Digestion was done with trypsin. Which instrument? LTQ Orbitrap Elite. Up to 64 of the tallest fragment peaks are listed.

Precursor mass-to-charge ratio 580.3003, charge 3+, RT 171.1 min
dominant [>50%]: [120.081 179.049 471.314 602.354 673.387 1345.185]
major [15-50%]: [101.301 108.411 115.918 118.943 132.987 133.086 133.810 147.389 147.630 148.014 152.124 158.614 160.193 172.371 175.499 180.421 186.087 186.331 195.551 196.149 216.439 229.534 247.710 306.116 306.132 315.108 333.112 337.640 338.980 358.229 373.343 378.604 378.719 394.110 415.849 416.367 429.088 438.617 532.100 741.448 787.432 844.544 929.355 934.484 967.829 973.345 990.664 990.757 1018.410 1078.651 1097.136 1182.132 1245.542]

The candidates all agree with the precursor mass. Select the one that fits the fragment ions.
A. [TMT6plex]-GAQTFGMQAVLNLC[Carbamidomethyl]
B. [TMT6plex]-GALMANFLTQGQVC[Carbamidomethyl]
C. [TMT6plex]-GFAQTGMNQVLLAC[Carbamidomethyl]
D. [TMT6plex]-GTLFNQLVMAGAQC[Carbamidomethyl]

B; [TMT6plex]-GALMANFLTQGQVC[Carbamidomethyl]. Matched fragment ions of the b and y series: 2 for A, 6 for B, 1 for C and 1 for D.

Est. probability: 0.99
Fragment annotation: immonium F at 120.081, y1 at 179.049, b2 at 358.229, b3 at 471.314, b4 at 602.354, b5 at 673.387, b6 at 787.432